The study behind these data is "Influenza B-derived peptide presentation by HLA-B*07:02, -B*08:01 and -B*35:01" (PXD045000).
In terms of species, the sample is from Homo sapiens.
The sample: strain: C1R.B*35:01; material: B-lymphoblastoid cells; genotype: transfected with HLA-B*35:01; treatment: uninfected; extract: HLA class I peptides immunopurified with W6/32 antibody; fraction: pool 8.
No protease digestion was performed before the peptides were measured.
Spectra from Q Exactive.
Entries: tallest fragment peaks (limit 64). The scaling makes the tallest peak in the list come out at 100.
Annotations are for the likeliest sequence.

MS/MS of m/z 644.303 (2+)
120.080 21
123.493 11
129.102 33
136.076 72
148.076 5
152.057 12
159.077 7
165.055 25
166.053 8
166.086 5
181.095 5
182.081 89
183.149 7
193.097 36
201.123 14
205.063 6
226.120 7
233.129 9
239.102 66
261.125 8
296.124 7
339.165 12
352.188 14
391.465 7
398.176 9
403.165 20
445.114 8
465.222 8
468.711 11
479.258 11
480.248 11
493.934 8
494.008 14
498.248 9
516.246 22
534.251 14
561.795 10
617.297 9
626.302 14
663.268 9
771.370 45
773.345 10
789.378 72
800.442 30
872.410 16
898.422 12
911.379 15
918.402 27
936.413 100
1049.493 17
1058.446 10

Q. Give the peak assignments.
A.
182.081: y1 +Y
239.102: y2 +G
352.188: y3 +I
261.125: b2 +YP
534.251: b5 +ATT
789.378: b8 +PTG
936.413: b9 +M[Oxidation]
1049.493: b10 +I
516.246: b5-H2O
771.370: b8-H2O
872.410: b9-CH4SO
918.402: b9-H2O
233.129: a2
159.077: int. TG
205.063: int. GM[Oxidation]
403.165: int. PTGM[Oxidation]
136.076: Imm-Y

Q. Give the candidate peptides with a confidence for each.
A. YPATTPTGM[Oxidation]IGY (0.98)

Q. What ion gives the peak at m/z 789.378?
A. m/z 789.378 is identified as b8, representing the first 8 residues (YPATTPTG), charge 1+.

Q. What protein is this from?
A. Phosphatidylinositol-binding clathrin assembly protein (PICALM, Q13492), residues 600 to 611.

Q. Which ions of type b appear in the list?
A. b2, b5, b8, b9 and b10.

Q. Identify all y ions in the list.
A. y1, y2 and y3.